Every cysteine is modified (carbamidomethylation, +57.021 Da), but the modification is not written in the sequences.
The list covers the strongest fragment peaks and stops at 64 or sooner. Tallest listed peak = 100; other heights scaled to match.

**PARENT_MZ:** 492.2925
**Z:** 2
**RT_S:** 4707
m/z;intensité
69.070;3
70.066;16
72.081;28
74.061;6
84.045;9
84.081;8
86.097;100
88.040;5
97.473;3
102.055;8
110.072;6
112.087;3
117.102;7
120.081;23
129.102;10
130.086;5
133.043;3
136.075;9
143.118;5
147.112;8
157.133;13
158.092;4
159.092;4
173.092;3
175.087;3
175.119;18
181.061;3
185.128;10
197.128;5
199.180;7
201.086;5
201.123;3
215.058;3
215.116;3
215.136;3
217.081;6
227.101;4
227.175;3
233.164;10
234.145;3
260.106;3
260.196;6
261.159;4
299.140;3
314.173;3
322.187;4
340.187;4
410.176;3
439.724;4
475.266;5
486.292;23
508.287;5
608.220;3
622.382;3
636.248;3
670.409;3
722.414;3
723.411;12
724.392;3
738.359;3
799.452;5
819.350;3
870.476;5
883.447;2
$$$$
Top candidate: IAEAIPELK
Confidence: 0.98
Modifications: none | Elemental formula: C45H78N10O14 | Bond coverage: 5 of 8 | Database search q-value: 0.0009 | Protein: Malate dehydrogenase, mitochondrial (Mdh2, P08249) | Protein positions: 316-324 | Taxon: Mus musculus | Precursor neutral mass: 982.570 Da | Order taken from the database: I1-A2, A4-I5, P6-E7
Fragment assignments: 70.066 [Imm-P]; 84.045 [Imm-E-H2O]; 84.081 [Imm-K-NH3]; 86.097 [Imm-L/I]; 102.055 [Imm-E]; 129.102 [y1-H2O]; 130.086 [y1-NH3]; 147.112 [y1]; 157.133 [a2]; 173.092 [internal AE-CO]; 185.128 [b2]; 201.086 [internal AE]; 227.101 [internal PE]; 260.196 [y2]; 314.173 [b3]; 340.187 [internal IPE]; 486.292 [y4]; 670.409 [y6]; 724.392 [b7]; 799.452 [y7]

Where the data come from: This sample is of Mus musculus origin. Digested with trypsin. Instrument: Q Exactive Plus (fragmentation by HCD).